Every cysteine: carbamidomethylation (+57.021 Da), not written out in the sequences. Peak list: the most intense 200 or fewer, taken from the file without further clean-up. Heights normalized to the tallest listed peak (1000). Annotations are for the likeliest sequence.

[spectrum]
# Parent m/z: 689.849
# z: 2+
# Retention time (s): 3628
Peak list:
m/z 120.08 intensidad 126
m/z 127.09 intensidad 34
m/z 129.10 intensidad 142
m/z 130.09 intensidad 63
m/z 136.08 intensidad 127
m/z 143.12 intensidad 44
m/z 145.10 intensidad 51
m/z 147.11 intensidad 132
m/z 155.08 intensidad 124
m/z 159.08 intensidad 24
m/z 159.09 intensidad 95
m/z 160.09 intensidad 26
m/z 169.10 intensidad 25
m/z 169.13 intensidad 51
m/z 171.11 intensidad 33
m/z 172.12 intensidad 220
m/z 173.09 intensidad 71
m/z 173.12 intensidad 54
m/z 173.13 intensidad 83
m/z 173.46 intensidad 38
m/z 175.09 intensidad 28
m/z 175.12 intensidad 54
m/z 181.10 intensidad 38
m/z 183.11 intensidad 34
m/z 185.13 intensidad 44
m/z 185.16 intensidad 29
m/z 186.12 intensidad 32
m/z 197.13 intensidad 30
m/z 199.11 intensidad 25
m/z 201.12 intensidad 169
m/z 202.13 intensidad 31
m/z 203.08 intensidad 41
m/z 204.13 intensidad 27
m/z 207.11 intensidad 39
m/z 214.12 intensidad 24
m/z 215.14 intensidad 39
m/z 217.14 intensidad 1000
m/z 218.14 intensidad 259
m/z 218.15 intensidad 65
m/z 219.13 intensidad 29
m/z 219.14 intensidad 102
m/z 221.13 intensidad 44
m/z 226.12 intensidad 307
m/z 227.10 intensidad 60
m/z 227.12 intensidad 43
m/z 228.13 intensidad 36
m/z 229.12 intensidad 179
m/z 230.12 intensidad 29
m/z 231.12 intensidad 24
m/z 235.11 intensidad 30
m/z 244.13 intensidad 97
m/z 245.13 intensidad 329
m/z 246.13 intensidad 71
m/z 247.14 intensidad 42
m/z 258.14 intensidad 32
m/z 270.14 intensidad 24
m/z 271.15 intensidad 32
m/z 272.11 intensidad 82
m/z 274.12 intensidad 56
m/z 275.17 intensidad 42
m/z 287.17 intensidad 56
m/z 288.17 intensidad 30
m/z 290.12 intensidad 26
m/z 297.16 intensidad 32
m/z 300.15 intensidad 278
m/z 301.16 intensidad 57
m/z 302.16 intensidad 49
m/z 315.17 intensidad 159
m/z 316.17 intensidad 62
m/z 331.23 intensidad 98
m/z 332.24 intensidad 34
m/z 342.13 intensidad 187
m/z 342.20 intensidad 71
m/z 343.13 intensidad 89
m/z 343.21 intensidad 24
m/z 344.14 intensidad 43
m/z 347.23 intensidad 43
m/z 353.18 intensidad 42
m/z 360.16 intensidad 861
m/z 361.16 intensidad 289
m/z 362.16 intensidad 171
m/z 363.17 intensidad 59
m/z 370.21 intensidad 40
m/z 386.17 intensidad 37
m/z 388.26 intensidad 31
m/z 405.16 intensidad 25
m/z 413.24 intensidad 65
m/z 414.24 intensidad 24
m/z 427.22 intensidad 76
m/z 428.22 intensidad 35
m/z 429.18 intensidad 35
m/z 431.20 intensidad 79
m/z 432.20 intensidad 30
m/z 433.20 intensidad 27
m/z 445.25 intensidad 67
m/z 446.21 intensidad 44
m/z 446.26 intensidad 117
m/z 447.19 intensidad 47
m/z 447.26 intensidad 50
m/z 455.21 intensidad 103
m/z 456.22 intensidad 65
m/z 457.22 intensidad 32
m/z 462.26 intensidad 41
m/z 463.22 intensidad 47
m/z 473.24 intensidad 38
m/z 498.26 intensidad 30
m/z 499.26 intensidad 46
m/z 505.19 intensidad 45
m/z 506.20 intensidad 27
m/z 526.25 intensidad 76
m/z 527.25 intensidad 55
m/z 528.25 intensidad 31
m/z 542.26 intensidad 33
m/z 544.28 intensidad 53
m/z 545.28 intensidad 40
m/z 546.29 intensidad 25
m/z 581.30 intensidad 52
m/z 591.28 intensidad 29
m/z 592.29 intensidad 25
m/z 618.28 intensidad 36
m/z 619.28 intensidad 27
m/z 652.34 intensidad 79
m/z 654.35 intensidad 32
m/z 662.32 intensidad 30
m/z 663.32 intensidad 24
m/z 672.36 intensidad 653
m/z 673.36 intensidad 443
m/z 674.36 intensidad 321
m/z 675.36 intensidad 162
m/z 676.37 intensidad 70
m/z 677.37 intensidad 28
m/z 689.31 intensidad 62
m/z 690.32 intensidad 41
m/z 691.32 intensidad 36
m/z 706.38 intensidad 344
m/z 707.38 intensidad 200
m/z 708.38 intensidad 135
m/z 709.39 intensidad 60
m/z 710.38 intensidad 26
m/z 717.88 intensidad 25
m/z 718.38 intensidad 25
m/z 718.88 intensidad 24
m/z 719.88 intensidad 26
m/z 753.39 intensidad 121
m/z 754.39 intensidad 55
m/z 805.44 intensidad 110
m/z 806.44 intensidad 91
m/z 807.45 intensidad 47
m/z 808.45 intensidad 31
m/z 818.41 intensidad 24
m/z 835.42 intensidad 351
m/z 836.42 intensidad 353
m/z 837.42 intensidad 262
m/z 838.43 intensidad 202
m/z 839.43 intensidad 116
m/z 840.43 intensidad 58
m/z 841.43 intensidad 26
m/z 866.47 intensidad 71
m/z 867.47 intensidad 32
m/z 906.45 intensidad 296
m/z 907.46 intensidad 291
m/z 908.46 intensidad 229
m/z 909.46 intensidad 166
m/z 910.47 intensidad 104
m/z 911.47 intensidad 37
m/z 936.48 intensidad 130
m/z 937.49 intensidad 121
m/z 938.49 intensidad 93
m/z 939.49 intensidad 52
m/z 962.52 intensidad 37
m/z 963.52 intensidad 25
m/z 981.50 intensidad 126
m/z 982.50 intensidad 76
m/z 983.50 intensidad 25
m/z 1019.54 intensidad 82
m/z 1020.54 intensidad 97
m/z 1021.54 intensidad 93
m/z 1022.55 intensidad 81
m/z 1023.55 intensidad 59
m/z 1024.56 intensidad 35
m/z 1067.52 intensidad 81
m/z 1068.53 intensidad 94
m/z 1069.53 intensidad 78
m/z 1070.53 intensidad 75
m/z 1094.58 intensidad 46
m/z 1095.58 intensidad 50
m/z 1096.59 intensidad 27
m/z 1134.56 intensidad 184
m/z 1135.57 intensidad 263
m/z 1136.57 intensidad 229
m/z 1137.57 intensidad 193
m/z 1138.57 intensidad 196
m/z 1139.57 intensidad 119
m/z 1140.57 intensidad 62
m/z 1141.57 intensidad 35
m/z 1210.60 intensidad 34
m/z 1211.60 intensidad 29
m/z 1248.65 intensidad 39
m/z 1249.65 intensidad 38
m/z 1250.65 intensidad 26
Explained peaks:
  147.11 y1 +K
  218.15 y2 +A
  331.23 y3 +I
  446.26 y4 +D
  672.36 y6 +PE
  835.42 y7 +Y
  906.45 y8 +A
  1019.54 y9 +L
  1134.56 y10 +D
  245.13 b2 +ML
  360.16 b3 +D
  473.24 b4 +L
  544.28 b5 +A
  129.10 y1-H2O
  130.09 y1-NH3
  201.12 y2-NH3
  654.35 y6-H2O
  217.14 a2
  445.25 a4
  185.13 internal LA
  199.11 internal PE-CO
  207.11 internal AY-CO
  227.10 internal PE
  229.12 internal LD
  235.11 internal AY
  300.15 internal DLA
  342.13 internal PED
  342.20 internal LDL
  413.24 internal LDLA
  455.21 internal PEDI
  463.22 internal DLAY
  505.19 internal YPED
  526.25 internal PEDIA
  136.08 imm. Y
  202.13 y2-NH3 iso1
  218.14 a2 iso1
  230.12 internal LD iso1
  246.13 b2 iso1
  301.16 internal DLA iso1
  332.24 y3 iso1
  343.13 internal PED iso1
  343.21 internal LDL iso1
  344.14 internal PED iso2
  361.16 b3 iso1
  414.24 internal LDLA iso1
  447.26 y4 iso1
  456.22 internal PEDI iso1
  457.22 internal PEDI iso2
  506.20 internal YPED iso1
  527.25 internal PEDIA iso1
  528.25 internal PEDIA iso2
  545.28 b5 iso1
  546.29 b5 iso2
  673.36 y6 iso1
  674.36 y6 iso2
  675.36 y6 iso3
  836.42 y7 iso1
  837.42 y7 iso2
  838.43 y7 iso3
  907.46 y8 iso1
  908.46 y8 iso2
  909.46 y8 iso3
  1020.54 y9 iso1
  1021.54 y9 iso2
  1022.55 y9 iso3
Peptide: MLDLAYPEDIAK
ID confidence: 99%
Mods: none; Chemical formula: C62H99N13O20S; Calculated monoisotopic mass: 1377.6850 Da; Explained intensity: 54%; Cleavages seen: 9 of 11; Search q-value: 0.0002; Residues whose order the peaks leave open: M1-L2, P7-E8

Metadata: Digestion enzyme: trypsin. Run on Orbitrap Fusion, fragmented with HCD.